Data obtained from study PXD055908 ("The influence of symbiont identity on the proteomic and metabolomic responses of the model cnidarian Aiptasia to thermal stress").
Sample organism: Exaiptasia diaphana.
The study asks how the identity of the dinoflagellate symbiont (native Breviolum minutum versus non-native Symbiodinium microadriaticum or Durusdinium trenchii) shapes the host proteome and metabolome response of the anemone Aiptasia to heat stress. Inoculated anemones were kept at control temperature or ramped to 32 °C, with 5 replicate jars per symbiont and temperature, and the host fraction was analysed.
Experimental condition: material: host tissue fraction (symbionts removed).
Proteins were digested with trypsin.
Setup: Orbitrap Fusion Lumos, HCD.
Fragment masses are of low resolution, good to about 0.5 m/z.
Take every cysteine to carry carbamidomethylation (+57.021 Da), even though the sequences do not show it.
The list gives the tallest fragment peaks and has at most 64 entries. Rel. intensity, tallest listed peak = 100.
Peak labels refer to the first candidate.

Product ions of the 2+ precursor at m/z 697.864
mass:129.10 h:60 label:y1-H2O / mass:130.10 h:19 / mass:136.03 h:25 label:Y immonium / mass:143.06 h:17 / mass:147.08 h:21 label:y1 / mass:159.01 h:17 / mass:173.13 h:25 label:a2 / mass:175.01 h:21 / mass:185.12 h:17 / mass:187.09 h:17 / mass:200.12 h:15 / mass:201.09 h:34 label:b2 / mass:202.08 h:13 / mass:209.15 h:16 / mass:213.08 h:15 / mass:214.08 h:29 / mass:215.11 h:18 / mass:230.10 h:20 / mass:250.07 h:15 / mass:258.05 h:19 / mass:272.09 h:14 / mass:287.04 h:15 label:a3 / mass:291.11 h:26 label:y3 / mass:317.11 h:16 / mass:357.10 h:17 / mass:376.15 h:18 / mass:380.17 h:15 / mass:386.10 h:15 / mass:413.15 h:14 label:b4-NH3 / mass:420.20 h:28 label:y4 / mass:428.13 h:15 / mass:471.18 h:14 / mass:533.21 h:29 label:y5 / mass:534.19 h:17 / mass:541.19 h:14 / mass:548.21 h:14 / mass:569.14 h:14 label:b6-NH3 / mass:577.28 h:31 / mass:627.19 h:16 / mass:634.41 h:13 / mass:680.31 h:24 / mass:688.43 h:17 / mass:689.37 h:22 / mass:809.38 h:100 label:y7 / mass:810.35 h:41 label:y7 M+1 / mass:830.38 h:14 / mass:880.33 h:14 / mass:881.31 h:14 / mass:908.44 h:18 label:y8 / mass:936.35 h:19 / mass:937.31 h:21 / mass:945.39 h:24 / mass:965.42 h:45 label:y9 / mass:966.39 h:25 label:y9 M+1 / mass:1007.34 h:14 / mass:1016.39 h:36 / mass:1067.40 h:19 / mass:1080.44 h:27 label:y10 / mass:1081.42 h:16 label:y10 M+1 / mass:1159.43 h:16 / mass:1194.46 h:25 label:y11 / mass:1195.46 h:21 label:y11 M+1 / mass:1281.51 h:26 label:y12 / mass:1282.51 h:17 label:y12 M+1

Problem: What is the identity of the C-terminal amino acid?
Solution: Lysine, i.e. K.

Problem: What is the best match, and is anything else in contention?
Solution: {"ISNDGVLYIEGSK": 0.99}

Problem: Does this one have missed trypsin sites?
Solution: None were missed.

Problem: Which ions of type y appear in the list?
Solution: y1, y3, y4, y5, y7, y8, y9, y10, y11 and y12.